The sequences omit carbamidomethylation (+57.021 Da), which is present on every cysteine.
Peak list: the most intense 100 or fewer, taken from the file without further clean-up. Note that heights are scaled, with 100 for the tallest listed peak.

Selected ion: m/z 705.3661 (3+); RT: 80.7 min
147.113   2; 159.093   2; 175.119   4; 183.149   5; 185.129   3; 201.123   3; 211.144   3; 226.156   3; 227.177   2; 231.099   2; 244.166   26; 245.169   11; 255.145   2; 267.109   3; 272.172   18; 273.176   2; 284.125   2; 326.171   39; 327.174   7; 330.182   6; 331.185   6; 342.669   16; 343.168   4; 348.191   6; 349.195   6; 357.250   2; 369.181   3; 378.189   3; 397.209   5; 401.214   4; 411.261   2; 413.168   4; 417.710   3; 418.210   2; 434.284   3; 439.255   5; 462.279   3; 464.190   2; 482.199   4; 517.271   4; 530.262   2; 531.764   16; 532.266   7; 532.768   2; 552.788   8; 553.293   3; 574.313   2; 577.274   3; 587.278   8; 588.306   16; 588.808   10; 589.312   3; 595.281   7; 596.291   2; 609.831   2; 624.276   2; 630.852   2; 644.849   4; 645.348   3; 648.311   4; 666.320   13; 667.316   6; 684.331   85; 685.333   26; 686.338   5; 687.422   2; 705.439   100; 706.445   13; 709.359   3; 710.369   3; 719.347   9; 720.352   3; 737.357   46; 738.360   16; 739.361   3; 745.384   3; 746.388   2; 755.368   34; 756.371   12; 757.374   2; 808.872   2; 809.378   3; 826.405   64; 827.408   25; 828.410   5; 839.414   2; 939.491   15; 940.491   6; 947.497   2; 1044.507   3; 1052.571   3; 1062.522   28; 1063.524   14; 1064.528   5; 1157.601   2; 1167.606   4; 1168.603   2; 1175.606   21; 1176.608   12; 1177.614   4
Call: EHSGAIAAPIDLIAAPGEEPR
Match probability: 99%
Calculated monoisotopic mass: 2113.0804 Da; Backbone bonds with an ion: 17 of 20; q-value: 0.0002; Protein match: Chaperone protein HtpG (htpG, A0ABX6EJZ7); Residues: 256-276; Measured neutral mass: 2113.076 Da; Stretches of unproven order: E1-H2, S3-A5
What each peak is: 175.119 [y1] | 183.149 [int PI-CO] | 185.129 [int AI] | 211.144 [int PI] | 227.177 [int LI] | 255.145 [y2-NH3] | 267.109 [b2] | 272.172 [y2] | 273.176 [y2 iso1] | 284.125 [int PGE] | 326.171 [int PID] | 327.174 [int PID iso1] | 342.669 [y6^2] | 343.168 [y6^2 iso1] | 369.181 [b8^2] | 378.189 [y7^2] | 397.209 [int APID] | 401.214 [y3] | 413.168 [int PGEE] | 417.710 [b9^2] | 418.210 [b9^2 iso1] | 439.255 [int PIDL] | 464.190 [b5-H2O] | 482.199 [b5] | 530.262 [y4] | 531.764 [b11^2] | 532.266 [b11^2 iso1] | 532.768 [b11^2 iso2] | 577.274 [b6-H2O] | 587.278 [y5] | 588.306 [b12^2] | 588.808 [b12^2 iso1] | 589.312 [b12^2 iso2] | 595.281 [b6] | 644.849 [b13^2] | 645.348 [b13^2 iso1] | 648.311 [b7-H2O] | 666.320 [b7] | 684.331 [y6] | 685.333 [y6 iso1] | 686.338 [y6 iso2] | 709.359 [a8] | 719.347 [b8-H2O] | 720.352 [b8-H2O iso1] | 737.357 [b8] | 738.360 [b8 iso1] | 739.361 [b8 iso2] | 755.368 [y7] | 756.371 [y7 iso1] | 757.374 [y7 iso2] | 809.378 [y8-NH3] | 826.405 [y8] | 827.408 [y8 iso1] | 828.410 [y8 iso2] | 939.491 [y9] | 940.491 [y9 iso1] | 947.497 [b10] | 1044.507 [b11-H2O] | 1052.571 [y10] | 1062.522 [b11] | 1063.524 [b11 iso1] | 1064.528 [b11 iso2] | 1157.601 [b12-H2O] | 1167.606 [y11] | 1168.603 [y11 iso1] | 1175.606 [b12] | 1176.608 [b12 iso1] | 1177.614 [b12 iso2]

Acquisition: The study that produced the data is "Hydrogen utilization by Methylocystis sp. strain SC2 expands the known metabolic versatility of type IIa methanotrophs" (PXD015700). The sample under study is from Methylocystis hydrogenophila. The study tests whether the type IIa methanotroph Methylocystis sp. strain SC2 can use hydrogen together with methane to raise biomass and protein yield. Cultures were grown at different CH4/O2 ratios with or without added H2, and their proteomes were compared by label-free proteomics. Proteins were cut into peptides with trypsin. Spectra were acquired on Q Exactive.